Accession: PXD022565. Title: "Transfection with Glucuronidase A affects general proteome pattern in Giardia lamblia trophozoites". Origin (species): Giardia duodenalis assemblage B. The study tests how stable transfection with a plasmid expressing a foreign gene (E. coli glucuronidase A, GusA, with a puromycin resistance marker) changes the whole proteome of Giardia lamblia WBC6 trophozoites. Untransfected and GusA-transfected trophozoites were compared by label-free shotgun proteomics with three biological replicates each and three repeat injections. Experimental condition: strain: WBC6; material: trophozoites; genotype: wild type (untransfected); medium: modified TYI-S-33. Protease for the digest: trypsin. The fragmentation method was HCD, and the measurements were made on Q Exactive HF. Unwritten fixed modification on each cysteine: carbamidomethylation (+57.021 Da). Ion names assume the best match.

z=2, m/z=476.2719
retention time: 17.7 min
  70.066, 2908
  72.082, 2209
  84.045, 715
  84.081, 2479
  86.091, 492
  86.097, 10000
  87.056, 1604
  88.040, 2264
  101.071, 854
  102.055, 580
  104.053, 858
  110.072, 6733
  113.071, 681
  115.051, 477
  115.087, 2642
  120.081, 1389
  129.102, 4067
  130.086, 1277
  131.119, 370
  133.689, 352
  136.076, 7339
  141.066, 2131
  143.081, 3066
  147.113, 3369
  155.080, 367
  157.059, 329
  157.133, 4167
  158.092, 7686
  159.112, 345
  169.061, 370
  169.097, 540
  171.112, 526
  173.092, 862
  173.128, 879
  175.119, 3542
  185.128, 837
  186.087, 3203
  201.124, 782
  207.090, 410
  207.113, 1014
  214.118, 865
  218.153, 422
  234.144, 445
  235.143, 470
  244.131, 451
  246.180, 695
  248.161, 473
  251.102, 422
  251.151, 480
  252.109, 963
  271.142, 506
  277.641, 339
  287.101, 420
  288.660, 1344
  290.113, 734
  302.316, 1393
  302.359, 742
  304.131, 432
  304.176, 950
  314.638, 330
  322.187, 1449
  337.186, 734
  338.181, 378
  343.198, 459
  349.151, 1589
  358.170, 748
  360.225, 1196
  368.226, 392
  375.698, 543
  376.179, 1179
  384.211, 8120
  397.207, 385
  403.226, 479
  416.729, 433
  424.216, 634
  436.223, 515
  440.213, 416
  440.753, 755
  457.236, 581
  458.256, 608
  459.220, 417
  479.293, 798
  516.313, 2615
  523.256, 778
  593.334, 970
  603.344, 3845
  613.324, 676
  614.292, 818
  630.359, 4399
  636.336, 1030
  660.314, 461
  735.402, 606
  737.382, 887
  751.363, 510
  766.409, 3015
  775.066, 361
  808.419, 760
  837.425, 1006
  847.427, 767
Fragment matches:
175.119,y1+
403.226,y3+
516.313,y4+
630.359,y5+
384.211,y6++
440.753,y7++
185.128,b2+
322.187,b3+
158.092,y1-NH3+
613.324,y5-NH3+
375.698,y6-NH3++
304.176,b3-H2O+
157.133,a2+
72.082,imm V
84.045,imm E-H2O
86.097,imm L/I
87.056,imm N
102.055,imm E
110.072,imm H
Peptide candidates:
1. ALHNLVER [0.99]
Molecular formula: C41H70N14O12 | Calculated mass: 950.5298 Da | Mass error: -0.5 ppm | Cleavages seen: 6 of 7 | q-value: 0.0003 | Precursor neutral mass: 950.529 Da
Likely interfering peptide: NAYSGVNVK (2+), giving y1+ 147.113, b2+ 186.087, y2+ 246.180, b3+ 349.151, y3+ 360.225, y6+ 603.344, y7+ 766.409